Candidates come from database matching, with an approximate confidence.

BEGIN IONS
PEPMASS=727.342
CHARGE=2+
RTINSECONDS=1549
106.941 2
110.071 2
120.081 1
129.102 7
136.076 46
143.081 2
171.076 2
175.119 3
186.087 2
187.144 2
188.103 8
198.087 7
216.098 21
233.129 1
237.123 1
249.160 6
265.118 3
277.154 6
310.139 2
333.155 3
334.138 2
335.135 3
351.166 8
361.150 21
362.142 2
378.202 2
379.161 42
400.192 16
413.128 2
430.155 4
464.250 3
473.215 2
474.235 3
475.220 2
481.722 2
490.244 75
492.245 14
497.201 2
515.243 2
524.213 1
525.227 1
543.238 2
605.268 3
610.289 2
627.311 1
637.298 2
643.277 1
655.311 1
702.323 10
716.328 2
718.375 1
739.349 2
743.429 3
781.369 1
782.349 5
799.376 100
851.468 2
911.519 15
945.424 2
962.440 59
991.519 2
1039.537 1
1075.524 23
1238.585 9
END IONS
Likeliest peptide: NTYIYPPDPSMR
Confidence in the match: high
Molecular formula: C65H96N16O20S
Share of listed intensity explained: 86%
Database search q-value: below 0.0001
Source protein: methylmalonyl-CoA mutase (Amuc_1983, B2UNS8)
Protein positions: 199-210
Observed mass: 1452.669 Da
Fragment annotation:
- imm(Y), 136.08
- y1, 175.12
- a2, 188.10
- b2-H2O, 198.09
- b2, 216.10
- internal TY-CO, 237.12
- internal YI-CO, 249.16
- internal TY, 265.12
- internal YI, 277.15
- internal PPD, 310.14
- a3, 351.17
- b3-H2O, 361.15
- internal TYI, 378.20
- b3, 379.16
- y7^2, 400.19
- a4, 464.25
- y4-NH3, 473.22
- b4-H2O, 474.24
- b4-NH3, 475.22
- y8^2, 481.72
- y4, 490.24
- b4, 492.25
- y5, 605.27
- a5, 627.31
- b5-H2O, 637.30
- b5, 655.31
- y6, 702.32
- y7-H2O, 781.37
- y7-NH3, 782.35
- y7, 799.38
- y8, 962.44
- y9, 1075.52
- y10, 1238.59

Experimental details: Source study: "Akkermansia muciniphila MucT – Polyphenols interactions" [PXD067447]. The analysed material came from Akkermansia muciniphila ATCC BAA-835. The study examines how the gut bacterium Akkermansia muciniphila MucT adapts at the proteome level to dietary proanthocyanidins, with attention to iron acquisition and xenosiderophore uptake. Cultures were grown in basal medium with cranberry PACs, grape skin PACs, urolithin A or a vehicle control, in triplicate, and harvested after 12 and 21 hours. Conditions of this sample: strain: MucT (ATCC BAA-835); material: cells; medium: basal medium; treatment: vehicle control; time: 12 h. Cleaved with trypsin. Measured on Orbitrap Exploris 480 (HCD).